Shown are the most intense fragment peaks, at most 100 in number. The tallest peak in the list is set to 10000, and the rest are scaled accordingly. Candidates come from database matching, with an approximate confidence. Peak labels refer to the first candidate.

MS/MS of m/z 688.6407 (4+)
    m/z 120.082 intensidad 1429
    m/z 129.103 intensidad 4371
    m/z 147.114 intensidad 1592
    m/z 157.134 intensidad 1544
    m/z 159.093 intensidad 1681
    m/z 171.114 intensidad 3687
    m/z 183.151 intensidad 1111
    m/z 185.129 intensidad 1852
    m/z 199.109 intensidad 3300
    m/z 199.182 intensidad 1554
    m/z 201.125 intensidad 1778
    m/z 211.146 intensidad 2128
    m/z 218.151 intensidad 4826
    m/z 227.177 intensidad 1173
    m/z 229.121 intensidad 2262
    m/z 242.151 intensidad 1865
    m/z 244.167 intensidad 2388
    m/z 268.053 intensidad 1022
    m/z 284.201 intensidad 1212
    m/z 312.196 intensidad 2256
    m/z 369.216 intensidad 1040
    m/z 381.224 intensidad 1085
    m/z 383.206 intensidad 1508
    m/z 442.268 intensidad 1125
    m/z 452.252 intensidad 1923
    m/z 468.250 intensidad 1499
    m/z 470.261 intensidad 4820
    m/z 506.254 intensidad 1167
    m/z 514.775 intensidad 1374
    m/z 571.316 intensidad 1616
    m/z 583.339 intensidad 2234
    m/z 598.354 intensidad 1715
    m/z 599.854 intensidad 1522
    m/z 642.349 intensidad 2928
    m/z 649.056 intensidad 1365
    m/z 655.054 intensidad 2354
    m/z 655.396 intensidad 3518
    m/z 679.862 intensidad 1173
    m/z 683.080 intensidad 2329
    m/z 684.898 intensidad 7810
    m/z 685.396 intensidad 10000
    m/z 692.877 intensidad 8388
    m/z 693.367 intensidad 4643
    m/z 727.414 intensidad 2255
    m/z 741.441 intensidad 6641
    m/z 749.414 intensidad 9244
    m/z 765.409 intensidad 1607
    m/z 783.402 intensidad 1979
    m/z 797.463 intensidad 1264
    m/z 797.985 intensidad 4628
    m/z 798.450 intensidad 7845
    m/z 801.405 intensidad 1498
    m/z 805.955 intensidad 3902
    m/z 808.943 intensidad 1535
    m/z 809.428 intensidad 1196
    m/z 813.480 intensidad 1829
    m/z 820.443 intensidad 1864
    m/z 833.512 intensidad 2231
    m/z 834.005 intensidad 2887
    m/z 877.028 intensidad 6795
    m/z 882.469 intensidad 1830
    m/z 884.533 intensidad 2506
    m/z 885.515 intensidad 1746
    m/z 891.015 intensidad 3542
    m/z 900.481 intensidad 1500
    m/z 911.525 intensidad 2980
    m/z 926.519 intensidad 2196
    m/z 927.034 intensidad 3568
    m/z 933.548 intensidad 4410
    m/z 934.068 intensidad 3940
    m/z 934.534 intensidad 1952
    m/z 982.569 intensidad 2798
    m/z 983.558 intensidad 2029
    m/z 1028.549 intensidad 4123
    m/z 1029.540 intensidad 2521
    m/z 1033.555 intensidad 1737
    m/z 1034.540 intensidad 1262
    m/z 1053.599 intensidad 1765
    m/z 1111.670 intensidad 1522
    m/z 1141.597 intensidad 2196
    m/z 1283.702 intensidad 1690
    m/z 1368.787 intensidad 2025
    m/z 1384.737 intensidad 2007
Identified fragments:
m/z 147.114: y(1)+
m/z 244.167: y(2)+
m/z 470.261: y(4)+
m/z 598.354: y(5)+
m/z 727.414: y(6)+
m/z 798.450: y(7)+
m/z 911.525: y(8)+
m/z 982.569: y(9)+
m/z 1053.599: y(10)+
m/z 1283.702: y(12)+
m/z 642.349: y(12)++
m/z 1384.737: y(13)+
m/z 692.877: y(13)++
m/z 749.414: y(14)++
m/z 805.955: y(15)++
m/z 891.015: y(17)++
m/z 926.519: y(18)++
m/z 185.129: b(2)+
m/z 801.405: b(8)+
m/z 900.481: b(9)+
m/z 1028.549: b(11)+
m/z 129.103: y(1)-H2O+
m/z 452.252: y(4)-H2O+
m/z 783.402: b(8)-H2O+
m/z 882.469: b(9)-H2O+
m/z 157.134: a(2)+
m/z 242.151: internal AGL
m/z 284.201: internal GLL
m/z 442.268: internal IAEK
Ranked matches:
- IALQNSSSVAGLLLTTEAAIAEKPEPK (very high)
PTMs: none; Chemical formula: C121H207N31O41; Backbone bonds with an ion: 18 of 26; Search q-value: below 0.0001; Observed mass: 2750.534 Da; Order not shown by the fragments: I1-A2, L3-S8, T16-E17, P24-E25

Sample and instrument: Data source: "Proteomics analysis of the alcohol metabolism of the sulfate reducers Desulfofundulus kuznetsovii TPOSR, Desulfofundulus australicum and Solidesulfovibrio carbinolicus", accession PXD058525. Experimental condition: material: cells; genotype: wild type; treatment: electron donor: methanol; dose: 20 mM; medium: sulfate basal medium with cobalt and vitamin B12; time: mid-exponential phase. Enzyme: trypsin. The instrument was Orbitrap Exploris 480, and the fragmentation method was HCD.